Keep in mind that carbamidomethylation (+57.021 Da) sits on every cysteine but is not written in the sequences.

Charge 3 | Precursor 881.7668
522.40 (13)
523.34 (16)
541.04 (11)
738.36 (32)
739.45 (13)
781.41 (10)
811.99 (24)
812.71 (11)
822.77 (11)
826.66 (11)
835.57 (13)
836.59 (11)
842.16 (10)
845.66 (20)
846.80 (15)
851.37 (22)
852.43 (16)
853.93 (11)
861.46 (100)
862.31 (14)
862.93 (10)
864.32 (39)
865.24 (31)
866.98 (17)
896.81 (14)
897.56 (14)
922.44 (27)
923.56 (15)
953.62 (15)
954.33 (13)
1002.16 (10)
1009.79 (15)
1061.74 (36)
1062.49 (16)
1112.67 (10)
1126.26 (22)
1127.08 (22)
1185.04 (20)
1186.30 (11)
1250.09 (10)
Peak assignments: y4+ at 522.40 | y6+ at 738.36 | y6+ 13C at 739.45 | b8+ at 781.41 | b16++ at 811.99 | y7+ at 851.37 | b17++ at 861.46 | b18++ at 896.81 | y8+ at 922.44 | y8+ 13C at 923.56 | b19++ at 953.62 | b20-H2O++ at 1002.16 | b21++ at 1061.74 | b22-H2O++ at 1126.26 | b23++ at 1185.04
Proposed peptides:
1. SM(ox)AEAAGFQVTDLGIDVAIDTFVEK - 0.90
Modifications: oxidation on M2
Formula: C116H183N27O41S
Protein match: Quaternary-amine-specific corrinoid protein (mtqC, P0DX07)
Position in protein: 112-136
Species: Eubacterium limosum
Measured neutral mass: 2642.279 Da

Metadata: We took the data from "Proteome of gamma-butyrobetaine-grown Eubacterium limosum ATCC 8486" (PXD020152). The sample comes from Eubacterium limosum. Sample conditions: strain: ATCC 8486; genome: CP019962.1; material: cells; treatment: gamma-butyrobetaine as growth substrate; dose: 50 mM; medium: defined anaerobic low salt medium. Cleavage enzyme: trypsin. The peptides were measured on Orbitrap Fusion. Low-resolution MS/MS; allow 0.5 m/z on fragment masses.